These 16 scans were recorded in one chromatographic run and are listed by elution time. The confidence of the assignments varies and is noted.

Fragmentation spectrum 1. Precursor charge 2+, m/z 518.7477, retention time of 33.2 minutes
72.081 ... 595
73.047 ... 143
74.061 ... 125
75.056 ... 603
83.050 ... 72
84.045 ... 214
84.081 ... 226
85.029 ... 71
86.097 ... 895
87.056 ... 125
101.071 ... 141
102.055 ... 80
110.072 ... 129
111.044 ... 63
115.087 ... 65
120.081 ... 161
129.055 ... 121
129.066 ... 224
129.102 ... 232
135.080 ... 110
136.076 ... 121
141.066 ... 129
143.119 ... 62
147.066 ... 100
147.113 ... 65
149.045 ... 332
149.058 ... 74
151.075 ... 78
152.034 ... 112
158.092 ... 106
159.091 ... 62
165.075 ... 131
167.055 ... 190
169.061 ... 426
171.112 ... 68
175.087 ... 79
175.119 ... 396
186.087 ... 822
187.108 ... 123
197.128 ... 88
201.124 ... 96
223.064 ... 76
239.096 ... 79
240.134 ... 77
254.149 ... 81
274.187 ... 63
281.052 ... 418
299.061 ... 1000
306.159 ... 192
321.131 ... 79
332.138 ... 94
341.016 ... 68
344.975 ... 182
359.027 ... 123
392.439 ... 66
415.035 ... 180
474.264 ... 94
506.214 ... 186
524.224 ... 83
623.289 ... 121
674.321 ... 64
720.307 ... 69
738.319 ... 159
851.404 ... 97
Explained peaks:
mz,ion
86.097,Imm-L/I
186.087,b2
72.081,Imm-V
169.061,b2-NH3
175.119,y1
84.045,Imm-Q-NH3
306.159,y2
506.214,y3-H2O
738.319,y5
101.071,Imm-Q
623.289,y4
158.092,a2
851.404,y6
524.224,y3
720.307,y5-H2O
159.091,Imm-W
Peptide matches:
#1 GQLDVW(diox)MR: 85%
#2 GQLDVWM(diox)R: 5%

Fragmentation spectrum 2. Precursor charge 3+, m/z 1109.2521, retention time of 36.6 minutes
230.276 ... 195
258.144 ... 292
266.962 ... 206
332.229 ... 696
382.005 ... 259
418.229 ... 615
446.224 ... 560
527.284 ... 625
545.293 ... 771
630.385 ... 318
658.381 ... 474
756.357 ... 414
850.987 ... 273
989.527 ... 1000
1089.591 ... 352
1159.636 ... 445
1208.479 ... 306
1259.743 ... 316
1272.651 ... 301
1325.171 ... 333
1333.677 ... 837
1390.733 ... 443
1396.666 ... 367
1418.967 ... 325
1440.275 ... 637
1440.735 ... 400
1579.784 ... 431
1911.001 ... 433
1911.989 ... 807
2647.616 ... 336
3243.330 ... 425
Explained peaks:
mz,ion
989.527,y10
1333.677,y26 2+
1911.989,y19 isotope
545.293,b6
332.229,y3
527.284,b6-H2O
418.229,a5
446.224,b5
658.381,b7
1159.636,y12
1911.001,y19
1325.171,y26-NH3 2+
630.385,a7
258.144,internal EK
Peptide matches:
#1 TSSGIVLPDSAQEKPQQGEVIAVGSGEVIDGKK at M+2: 55%

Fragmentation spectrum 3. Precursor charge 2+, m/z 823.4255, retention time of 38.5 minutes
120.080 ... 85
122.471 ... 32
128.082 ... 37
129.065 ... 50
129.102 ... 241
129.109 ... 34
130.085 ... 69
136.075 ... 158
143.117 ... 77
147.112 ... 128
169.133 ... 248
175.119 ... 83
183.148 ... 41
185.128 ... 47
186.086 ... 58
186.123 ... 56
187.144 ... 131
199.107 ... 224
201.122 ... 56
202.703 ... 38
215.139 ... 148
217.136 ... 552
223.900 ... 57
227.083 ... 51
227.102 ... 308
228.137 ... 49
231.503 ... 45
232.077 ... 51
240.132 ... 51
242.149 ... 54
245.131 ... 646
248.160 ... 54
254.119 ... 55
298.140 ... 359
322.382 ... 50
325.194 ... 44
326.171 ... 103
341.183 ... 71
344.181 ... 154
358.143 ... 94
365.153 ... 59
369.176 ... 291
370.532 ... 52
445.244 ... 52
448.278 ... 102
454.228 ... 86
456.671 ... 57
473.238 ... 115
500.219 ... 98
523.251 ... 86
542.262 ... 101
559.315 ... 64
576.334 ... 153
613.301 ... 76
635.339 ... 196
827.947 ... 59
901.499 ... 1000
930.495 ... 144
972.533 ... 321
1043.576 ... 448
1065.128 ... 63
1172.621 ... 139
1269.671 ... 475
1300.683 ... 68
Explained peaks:
mz,ion
901.499,y8
245.131,b2
217.136,a2
1269.671,y12
1043.576,y10
298.140,internal PEA
972.533,y9
227.102,internal PE
369.176,internal PEAA
129.102,y1-H2O
199.107,internal PE-CO
635.339,y12 2+
576.334,y5
215.139,internal IT
1172.621,y11
187.144,internal IT-CO
147.112,y1
326.171,internal PEV
448.278,y4
358.143,internal MPE
454.228,internal PEVQ
130.085,y1-NH3
559.315,y5-NH3
201.122,internal SI
248.160,y2
240.132,internal AAP
Peptide matches:
#1 LMMPEAAPEVQSITK at M+1: 99%

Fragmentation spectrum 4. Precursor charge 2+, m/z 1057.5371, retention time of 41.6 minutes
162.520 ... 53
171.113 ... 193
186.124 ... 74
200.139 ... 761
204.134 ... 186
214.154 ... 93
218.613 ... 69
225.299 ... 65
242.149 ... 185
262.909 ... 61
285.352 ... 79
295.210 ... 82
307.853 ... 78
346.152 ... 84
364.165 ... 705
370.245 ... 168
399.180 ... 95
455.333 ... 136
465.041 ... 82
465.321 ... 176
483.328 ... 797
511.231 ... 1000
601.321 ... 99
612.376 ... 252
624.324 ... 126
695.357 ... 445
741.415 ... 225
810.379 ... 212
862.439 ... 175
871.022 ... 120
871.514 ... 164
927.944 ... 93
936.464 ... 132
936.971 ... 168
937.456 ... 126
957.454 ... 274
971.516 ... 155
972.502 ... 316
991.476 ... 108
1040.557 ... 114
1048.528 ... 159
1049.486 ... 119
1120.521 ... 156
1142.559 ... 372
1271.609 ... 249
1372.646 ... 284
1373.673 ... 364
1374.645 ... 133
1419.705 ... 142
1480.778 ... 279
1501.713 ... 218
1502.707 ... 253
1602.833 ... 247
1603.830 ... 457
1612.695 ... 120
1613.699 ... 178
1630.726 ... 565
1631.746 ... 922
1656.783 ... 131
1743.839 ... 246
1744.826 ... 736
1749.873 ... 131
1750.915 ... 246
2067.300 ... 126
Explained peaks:
mz,ion
511.231,y4
483.328,b5
200.139,internal AK
364.165,y3
1630.726,y14
1603.830,b15 isotope
695.357,y6
1142.559,y10
1372.646,y12
957.454,y8
1502.707,y13 isotope
612.376,b6
1271.609,y11
1602.833,b15
1743.839,y15
741.415,b7
1501.713,y13
810.379,y7
171.113,b2
204.134,y2
242.149,b3
1613.699,y14-NH3
465.321,b5-H2O
936.971,y16 2+ isotope
370.245,b4
1048.528,p-NH3 2+
971.516,b9
455.333,a5
936.464,y16 2+
1749.873,b16
624.324,y5
927.944,y16-NH3 2+
214.154,a3
346.152,y3-H2O
186.124,y2-H2O
Peptide matches:
#1 GIAKIEETEGKFDAIFC(cam)GK at M+1: 99%

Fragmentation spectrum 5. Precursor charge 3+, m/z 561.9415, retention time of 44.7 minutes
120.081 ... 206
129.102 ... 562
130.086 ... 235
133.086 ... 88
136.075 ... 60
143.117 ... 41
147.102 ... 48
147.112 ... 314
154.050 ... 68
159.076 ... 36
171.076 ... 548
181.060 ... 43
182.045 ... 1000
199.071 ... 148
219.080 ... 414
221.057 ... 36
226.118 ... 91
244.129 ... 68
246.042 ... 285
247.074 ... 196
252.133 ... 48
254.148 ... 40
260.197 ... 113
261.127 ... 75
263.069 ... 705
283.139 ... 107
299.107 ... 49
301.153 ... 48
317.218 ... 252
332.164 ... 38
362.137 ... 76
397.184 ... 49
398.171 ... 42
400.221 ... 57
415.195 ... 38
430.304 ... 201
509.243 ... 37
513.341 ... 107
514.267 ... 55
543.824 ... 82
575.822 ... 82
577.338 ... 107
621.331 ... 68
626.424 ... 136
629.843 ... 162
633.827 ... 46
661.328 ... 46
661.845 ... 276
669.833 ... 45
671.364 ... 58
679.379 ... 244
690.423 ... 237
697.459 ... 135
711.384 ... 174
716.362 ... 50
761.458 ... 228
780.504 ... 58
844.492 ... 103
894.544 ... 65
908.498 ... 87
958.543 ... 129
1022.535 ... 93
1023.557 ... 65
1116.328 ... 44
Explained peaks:
mz,ion
263.069,b2
129.102,y1-H2O
147.112,y1
661.845,y12 2+
317.218,y3
130.086,y1-NH3
430.304,y4
711.384,y13 2+
199.071,b2-CH4SO
260.197,y2
1022.535,y9
908.498,y8
575.822,y10 2+
362.137,b3
400.221,internal VGDK
301.153,internal GDK
415.195,internal GDKN
Peptide matches:
#1 DM(ox)VGDKNMALM(diox)LGIK: 45%
#2 DM(ox)VGDKNM(diox)ALMLGIK: 40%

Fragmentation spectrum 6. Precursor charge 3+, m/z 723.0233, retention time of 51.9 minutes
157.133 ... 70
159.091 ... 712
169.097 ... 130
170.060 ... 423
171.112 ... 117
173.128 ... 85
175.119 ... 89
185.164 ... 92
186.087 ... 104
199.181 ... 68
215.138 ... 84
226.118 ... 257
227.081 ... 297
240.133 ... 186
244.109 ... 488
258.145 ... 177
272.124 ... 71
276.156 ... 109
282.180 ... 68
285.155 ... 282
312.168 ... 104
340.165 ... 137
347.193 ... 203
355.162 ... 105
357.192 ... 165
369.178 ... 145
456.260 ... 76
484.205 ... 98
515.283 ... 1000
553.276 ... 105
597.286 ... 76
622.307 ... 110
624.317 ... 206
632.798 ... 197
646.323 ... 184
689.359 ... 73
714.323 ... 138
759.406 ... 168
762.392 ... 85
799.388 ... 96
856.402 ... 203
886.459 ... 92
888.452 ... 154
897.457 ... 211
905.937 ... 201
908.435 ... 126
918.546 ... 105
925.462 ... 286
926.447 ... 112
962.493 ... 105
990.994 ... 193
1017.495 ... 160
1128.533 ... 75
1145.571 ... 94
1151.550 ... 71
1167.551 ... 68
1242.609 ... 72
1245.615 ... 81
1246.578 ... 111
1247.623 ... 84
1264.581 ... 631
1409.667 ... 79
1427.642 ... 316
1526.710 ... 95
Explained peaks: none
Peptide matches: not identified

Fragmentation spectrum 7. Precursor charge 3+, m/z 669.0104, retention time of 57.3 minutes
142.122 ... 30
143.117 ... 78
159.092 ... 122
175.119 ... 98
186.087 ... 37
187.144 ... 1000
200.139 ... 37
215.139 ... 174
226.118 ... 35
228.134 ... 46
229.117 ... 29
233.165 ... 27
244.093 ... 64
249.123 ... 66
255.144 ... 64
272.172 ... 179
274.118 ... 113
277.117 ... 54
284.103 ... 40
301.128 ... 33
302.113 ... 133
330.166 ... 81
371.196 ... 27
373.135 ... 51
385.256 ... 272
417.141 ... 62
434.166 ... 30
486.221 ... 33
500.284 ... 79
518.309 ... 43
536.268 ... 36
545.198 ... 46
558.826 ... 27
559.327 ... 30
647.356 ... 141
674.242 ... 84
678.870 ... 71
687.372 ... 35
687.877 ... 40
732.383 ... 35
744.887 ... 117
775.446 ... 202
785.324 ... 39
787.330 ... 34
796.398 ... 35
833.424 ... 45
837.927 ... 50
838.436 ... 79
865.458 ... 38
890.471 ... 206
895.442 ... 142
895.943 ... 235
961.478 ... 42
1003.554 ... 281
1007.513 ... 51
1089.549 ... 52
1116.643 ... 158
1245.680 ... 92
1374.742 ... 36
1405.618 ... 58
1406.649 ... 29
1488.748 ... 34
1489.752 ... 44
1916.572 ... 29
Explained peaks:
mz,ion
187.144,a2
1003.554,y8
385.256,y3
895.943,y14 2+ isotope
890.471,y7
775.446,y6
272.172,y2
215.139,b2
1116.643,y9
895.442,y14 2+
647.356,y5
302.113,internal DW
159.092,Imm-W
744.887,y12 2+
274.118,internal DW-CO
175.119,y1
1245.680,y10
330.166,b3
500.284,y4
838.436,y13 2+ isotope
255.144,y2-NH3
244.093,internal DQ
417.141,internal DWD
373.135,internal DQE
837.927,y13 2+
545.198,internal DWDQ
687.877,y11 2+ isotope
687.372,y11 2+
486.221,internal DQEL
559.327,y9 2+ isotope
229.117,internal LD
558.826,y9 2+
Peptide matches:
#1 TLDWDQELLDKFDIPR at M+1: 99%

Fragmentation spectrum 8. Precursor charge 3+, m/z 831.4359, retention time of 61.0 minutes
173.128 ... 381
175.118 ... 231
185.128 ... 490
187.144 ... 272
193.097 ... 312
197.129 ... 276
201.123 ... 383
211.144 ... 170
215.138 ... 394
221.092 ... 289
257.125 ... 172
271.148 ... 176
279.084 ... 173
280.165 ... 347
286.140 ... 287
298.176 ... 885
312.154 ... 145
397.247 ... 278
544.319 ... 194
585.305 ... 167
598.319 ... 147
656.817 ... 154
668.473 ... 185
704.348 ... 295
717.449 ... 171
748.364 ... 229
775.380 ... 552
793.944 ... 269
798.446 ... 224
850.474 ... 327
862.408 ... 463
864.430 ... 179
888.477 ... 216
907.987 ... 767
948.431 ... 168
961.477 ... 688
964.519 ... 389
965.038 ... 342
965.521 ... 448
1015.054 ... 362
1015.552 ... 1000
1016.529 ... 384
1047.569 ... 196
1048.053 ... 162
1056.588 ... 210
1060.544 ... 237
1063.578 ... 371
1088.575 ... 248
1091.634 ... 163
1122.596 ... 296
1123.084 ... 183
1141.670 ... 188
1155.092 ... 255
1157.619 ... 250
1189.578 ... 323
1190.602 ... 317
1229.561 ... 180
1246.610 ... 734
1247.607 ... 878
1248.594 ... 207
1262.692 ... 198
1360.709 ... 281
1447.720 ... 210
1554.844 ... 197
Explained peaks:
mz,ion
1015.552,y19 2+ isotope
907.987,y17 2+
775.380,y7
185.128,b2
964.519,y18 2+
1016.529,y10
1015.054,y19 2+
850.474,y16 2+
704.348,y6
793.944,y15 2+
1088.575,y20 2+
175.118,y1
888.477,y8
1262.692,y12
544.319,y5
Peptide matches:
#1 IAMM(ox)TLDLARPFVGAIAC(cam)GIAQR at M+1: 95%

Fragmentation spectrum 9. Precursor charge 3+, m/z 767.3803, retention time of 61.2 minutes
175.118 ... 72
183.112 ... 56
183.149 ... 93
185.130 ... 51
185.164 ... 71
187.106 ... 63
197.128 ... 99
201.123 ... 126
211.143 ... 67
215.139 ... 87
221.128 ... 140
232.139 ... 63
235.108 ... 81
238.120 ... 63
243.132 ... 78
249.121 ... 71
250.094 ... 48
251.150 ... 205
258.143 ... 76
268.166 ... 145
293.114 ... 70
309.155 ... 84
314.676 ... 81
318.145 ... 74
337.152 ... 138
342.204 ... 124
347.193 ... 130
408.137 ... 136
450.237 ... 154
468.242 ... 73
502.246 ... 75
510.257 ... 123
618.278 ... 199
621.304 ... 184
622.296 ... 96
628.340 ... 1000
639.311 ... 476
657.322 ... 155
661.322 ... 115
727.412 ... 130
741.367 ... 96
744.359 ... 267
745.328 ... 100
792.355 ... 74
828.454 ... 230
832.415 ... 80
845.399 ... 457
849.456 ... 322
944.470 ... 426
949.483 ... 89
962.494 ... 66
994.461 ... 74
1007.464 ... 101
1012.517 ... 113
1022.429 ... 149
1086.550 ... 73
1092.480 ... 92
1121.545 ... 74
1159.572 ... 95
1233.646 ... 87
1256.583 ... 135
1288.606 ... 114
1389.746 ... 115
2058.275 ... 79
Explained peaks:
mz,ion
639.311,b7
845.399,y7
944.470,y8
849.456,b9
744.359,y6
618.278,internal PLYED
621.304,b7-H2O
657.322,y5
450.237,b5-H2O
337.152,b4-H2O
1256.583,b12
347.193,y3
510.257,y4
1012.517,b10
832.415,b9-NH3
258.143,y2-H2O
468.242,b5
Peptide matches:
#1 EPGALGNPLYEDVVTSFYAEK at M+1: 99%

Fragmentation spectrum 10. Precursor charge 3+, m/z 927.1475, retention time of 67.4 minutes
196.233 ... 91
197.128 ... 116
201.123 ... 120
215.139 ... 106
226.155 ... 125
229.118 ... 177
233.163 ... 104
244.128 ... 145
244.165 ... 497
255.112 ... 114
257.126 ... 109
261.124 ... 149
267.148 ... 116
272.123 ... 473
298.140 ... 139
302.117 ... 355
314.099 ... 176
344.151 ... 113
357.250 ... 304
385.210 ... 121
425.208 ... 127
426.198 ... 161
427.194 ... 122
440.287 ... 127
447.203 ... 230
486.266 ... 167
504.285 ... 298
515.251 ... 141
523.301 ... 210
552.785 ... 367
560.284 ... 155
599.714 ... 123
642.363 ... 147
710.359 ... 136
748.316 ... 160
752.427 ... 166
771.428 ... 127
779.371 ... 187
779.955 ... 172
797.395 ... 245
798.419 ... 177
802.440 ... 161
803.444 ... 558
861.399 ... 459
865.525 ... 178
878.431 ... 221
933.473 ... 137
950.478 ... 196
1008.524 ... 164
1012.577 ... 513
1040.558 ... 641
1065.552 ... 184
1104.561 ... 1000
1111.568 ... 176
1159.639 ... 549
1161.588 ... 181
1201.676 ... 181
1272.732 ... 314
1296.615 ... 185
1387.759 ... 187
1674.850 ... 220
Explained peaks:
mz,ion
1104.561,y9
1040.558,y9-CH4SO
803.444,y6
1159.639,b10
1012.577,b9
244.165,y2
552.785,y9 2+
302.117,internal PGM(ox)
1272.732,b11
357.250,y3
447.203,internal PYW
1674.850,b15
950.478,y7
1387.759,b12
865.525,b8
752.427,b7
748.316,internal PGM(ox)PYW
560.284,internal PYWL
226.155,y2-H2O
Peptide matches:
#1 KLGPQLDLFFLDDTAPGM(ox)PYWLPK at M+1: 70%
#2 KLGPQLDLFFLDDTAP(ox)GMPYWLPK at M+1: 20%

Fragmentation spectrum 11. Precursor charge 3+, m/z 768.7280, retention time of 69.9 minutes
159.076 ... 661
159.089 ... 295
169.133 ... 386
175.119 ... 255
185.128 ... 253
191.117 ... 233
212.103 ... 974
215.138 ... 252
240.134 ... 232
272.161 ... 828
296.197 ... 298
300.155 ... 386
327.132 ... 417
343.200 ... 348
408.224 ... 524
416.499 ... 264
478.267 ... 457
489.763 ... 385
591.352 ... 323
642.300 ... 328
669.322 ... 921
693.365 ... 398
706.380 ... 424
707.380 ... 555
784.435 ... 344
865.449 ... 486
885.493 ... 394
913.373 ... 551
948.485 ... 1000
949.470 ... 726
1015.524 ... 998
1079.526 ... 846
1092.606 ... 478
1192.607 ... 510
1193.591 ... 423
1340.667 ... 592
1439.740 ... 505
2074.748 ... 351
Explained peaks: none
Peptide matches: none found

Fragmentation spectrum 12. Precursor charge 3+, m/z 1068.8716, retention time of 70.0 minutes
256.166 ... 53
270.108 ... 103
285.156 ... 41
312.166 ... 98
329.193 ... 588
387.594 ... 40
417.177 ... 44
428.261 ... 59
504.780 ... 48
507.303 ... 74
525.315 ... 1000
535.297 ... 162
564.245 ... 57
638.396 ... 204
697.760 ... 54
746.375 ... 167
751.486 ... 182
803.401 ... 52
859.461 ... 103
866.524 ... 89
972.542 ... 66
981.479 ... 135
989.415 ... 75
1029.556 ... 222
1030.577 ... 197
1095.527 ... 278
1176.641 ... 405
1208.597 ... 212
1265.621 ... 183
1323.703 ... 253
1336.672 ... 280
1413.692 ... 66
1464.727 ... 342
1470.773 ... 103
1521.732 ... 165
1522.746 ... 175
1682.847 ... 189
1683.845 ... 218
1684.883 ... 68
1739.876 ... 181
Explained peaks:
mz,ion
525.315,y5
329.193,y3
1176.641,y10
1464.727,b15
1336.672,b14
1095.527,b11
1323.703,y11
1029.556,y9
1683.845,y14 isotope
1208.597,b12
638.396,y6
1682.847,y14
1265.621,b13
751.486,y7
1739.876,y15
1522.746,y28-NH3 2+
1521.732,b16
535.297,b6
981.479,b10
270.108,internal GPD
1470.773,y12
312.166,y3-NH3
866.524,y8
507.303,a6
428.261,y4
256.166,b3
417.177,internal GPDF
285.156,internal NLG
Peptide matches:
#1 AAIAAHPDAYNLGAQGPDFFFYDLLPVPGR at M+1: 99%

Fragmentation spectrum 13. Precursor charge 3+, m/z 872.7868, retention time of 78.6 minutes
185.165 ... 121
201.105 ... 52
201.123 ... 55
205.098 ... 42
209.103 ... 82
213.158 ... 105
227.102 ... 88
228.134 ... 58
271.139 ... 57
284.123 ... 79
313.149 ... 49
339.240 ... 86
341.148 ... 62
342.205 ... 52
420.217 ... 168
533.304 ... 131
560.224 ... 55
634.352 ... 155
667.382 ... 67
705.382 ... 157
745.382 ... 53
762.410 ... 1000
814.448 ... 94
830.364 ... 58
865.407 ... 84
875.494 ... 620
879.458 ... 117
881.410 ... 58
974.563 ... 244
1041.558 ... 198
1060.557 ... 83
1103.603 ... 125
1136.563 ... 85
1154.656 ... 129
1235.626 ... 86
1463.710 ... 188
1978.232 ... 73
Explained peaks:
mz,ion
762.410,y8
875.494,y9
974.563,y10
420.217,y4
705.382,y7
634.352,y6
533.304,y5
1103.603,y11
185.165,internal VL-CO
213.158,internal VL
227.102,internal PE
339.240,internal PLK
1060.557,y19 2+
284.123,internal GPE
341.148,internal GGPE
745.382,y8-NH3
342.205,internal EVL
205.098,internal GF
Peptide matches:
#1 VGGPEGFEPLKELC(cam)EVLGATLGTSR: 90%

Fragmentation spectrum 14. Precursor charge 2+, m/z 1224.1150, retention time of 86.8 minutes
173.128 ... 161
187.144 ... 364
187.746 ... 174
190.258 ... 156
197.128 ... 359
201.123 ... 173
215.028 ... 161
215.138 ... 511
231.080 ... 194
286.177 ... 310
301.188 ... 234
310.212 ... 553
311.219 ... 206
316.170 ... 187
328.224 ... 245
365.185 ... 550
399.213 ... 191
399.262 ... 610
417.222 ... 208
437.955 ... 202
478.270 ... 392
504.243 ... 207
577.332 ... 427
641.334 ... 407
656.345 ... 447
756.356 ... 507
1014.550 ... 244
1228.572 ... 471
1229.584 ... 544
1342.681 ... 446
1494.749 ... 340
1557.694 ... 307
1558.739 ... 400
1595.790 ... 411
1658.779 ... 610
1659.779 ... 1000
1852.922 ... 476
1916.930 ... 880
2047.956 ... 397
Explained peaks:
mz,ion
1659.779,y14 isotope
1658.779,y14
399.262,b4
310.212,b3-H2O
365.185,y3
1229.584,y10 isotope
215.138,b2
756.356,y6
1228.572,y10
656.345,b7-H2O
577.332,y5-CH4SO
641.334,y5
1558.739,b15-H2O
478.270,y4
187.144,a2
197.128,b2-H2O
286.177,internal TIA
328.224,b3
301.188,y3-CH4SO
316.170,internal IAM
201.123,y2-NH3
Peptide matches:
#1 ITIAMGSITDTIEETIDYLM(ox)AK at M+2: 90%

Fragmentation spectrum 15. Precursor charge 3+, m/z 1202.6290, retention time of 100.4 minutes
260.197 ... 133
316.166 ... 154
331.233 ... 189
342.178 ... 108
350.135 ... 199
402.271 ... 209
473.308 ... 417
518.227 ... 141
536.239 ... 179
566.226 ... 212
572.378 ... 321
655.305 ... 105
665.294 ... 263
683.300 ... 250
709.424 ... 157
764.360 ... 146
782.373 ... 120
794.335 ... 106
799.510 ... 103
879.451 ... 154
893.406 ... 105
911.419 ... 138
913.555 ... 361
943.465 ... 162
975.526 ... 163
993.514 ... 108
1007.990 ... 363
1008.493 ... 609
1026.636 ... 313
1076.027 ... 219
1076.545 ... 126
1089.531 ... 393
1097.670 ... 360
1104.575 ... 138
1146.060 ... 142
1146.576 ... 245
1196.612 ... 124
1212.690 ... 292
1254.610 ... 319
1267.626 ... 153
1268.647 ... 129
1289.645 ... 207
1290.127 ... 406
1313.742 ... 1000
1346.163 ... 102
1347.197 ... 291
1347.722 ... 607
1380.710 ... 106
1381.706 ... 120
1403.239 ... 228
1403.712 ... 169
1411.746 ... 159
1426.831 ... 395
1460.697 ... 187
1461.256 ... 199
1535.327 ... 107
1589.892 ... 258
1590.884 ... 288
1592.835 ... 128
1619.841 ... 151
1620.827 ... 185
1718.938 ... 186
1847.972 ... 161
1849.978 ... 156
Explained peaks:
mz,ion
1313.742,y13
1008.493,b18 2+ isotope
473.308,y5
1426.831,y14
1089.531,b19 2+
1007.990,b18 2+
913.555,y9
1097.670,y11
572.378,y6
1026.636,y10
1212.690,y12
1590.884,y15 isotope
665.294,b6-H2O
1589.892,y15
683.300,b6
1403.239,y26-NH3 2+
402.271,y4
1289.645,b23 2+
350.135,internal FSD
1461.256,y27 2+
331.233,y3
1718.938,y16
536.239,b5
943.465,b17 2+
1847.972,y17
1411.746,y26 2+
316.166,b3-H2O
1619.841,b15
764.360,b7-H2O
1146.060,b20 2+
518.227,b5-H2O
911.419,b8
260.197,y2
1196.612,b21 2+
782.373,b7
342.178,internal INN
655.305,a6
893.406,b8-H2O
799.510,y8
1346.163,b24 2+
Peptide matches:
#1 VSFSDFVEPVKAALEHEEYITDAINNIVAAAIK at M+2: 99%

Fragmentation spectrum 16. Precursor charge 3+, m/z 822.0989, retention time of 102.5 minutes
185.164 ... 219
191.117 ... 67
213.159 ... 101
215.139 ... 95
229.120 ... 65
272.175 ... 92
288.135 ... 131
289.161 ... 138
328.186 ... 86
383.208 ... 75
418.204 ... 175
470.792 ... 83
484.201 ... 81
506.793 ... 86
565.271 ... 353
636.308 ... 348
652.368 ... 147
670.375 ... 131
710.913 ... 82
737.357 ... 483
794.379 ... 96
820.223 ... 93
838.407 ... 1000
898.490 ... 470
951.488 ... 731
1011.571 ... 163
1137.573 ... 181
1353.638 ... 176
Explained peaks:
mz,ion
838.407,y8
951.488,y9
737.357,y7
898.490,b9
565.271,y5
636.308,y6
185.164,a2
1137.573,y10
1353.638,y12
418.204,y4
1011.571,b10
652.368,b7-H2O
289.161,y3
670.375,b7
288.135,internal TW
213.159,b2
215.139,internal TL
328.186,internal DIV
229.120,internal LD
Peptide matches:
#1 IVGDTLALDIVDTWLTTAFEGGR at M+1: 99%

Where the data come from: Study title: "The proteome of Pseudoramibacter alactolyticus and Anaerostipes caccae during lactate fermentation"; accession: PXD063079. Species in the dataset: Anaerostipes caccae and Pseudoramibacter alactolyticus. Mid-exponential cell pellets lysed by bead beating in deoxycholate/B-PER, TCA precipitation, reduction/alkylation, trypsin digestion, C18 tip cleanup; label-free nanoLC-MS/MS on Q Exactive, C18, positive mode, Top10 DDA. The sample: material: cells; time: mid-exponential phase. Digestion protease: trypsin. Fragmentation: HCD; instrument: Q Exactive.